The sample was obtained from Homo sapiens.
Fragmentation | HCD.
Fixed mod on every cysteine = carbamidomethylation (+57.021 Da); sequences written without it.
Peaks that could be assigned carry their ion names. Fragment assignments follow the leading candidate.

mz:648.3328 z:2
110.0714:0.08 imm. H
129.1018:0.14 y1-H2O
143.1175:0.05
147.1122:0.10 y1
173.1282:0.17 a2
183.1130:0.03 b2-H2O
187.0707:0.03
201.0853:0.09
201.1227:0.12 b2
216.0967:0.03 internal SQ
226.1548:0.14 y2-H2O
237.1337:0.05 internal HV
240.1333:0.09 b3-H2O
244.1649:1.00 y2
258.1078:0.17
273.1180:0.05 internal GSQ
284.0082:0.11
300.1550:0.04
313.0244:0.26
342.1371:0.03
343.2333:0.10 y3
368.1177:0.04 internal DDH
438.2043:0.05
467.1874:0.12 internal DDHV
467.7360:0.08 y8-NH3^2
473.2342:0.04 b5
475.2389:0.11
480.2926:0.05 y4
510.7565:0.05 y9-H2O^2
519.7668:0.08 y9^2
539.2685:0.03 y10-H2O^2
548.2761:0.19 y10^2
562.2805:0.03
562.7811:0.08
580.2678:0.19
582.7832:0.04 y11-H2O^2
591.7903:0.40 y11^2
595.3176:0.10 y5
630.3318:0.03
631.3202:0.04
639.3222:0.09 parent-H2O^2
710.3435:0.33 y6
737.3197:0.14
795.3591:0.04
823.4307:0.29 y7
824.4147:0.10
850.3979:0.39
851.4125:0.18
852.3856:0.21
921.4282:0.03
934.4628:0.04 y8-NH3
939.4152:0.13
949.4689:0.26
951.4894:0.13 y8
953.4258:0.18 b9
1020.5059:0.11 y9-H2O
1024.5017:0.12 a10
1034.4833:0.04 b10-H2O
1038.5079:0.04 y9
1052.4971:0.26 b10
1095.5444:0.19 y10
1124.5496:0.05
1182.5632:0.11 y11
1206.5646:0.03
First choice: LSGSQIDDHVPK 99%
Modifications: none
Monoisotopic mass: 1294.6517 Da
Explained intensity: 65%
Protein: Dihydropyrimidinase-related protein 5 (DPYSL5, Q9BPU6)
Protein positions: 535-546